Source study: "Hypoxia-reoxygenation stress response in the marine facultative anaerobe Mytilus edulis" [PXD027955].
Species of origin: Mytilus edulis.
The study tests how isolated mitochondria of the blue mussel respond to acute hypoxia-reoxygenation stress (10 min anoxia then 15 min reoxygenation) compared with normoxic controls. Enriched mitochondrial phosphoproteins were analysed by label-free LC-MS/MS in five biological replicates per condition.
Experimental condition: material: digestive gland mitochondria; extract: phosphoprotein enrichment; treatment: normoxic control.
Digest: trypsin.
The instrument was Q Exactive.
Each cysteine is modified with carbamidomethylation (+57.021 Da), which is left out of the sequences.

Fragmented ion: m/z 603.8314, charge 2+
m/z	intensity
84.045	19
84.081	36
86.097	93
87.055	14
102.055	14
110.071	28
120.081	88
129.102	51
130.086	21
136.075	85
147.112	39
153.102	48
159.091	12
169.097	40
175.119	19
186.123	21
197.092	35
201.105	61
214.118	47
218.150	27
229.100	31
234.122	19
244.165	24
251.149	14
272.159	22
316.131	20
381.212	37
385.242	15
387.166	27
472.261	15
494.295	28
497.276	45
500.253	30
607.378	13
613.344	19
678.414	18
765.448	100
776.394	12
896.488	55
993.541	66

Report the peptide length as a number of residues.
Residue count: 11.

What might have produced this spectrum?
VNPMSALLYAK
Est. probability: 99%
Competing matches: -

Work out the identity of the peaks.
147.112 y1 | 218.150 y2 | 381.212 y3 | 494.295 y4 | 607.378 y5 | 678.414 y6 | 765.448 y7 | 896.488 y8 | 993.541 y9 | 497.276 y9++ | 214.118 b2 | 129.102 y1-H2O | 130.086 y1-NH3 | 197.092 b2-NH3 | 186.123 a2 | 201.105 int PM-CO | 229.100 int PM | 272.159 int SAL | 316.131 int PMS | 385.242 int SALL | 387.166 int PMSA | 500.253 int PMSAL | 84.081 K-NH3 immonium | 86.097 L/I immonium | 87.055 N immonium | 136.075 Y immonium

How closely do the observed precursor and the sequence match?
Expected m/z 603.8312; deviation +0.3 ppm.